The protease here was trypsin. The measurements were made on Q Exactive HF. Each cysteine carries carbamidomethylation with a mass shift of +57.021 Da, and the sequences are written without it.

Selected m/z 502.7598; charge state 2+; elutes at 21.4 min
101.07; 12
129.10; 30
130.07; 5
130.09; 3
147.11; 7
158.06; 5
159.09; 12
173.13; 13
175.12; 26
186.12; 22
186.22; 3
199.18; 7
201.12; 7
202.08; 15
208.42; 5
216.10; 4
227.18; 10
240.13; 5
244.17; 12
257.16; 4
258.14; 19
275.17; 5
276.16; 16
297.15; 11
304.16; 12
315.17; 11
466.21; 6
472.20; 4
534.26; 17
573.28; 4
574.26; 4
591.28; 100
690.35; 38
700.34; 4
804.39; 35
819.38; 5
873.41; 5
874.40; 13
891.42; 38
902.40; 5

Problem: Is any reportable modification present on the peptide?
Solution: The answer is no.

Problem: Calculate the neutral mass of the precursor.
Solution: Take the m/z, subtract 1.00728, multiply what remains by 2, and you get 1003.505 Da.

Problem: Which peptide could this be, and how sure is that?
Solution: ISNVGSNSAR, near certain, 99%

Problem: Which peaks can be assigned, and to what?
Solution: 173.13 a2, 175.12 y1, 201.12 b2, 202.08 internal SN, 297.15 b3-H2O, 315.17 b3, 534.26 y5, 574.26 y6-NH3, 591.28 y6, 690.35 y7, 804.39 y8, 873.41 y9-H2O, 874.40 y9-NH3, 891.42 y9

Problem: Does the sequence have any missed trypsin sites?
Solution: None present.

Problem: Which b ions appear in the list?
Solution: b2 and b3.

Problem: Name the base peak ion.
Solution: The peak at m/z 591.28 is assigned to y6, which represents the last 6 residues (GSNSAR), charge 1+.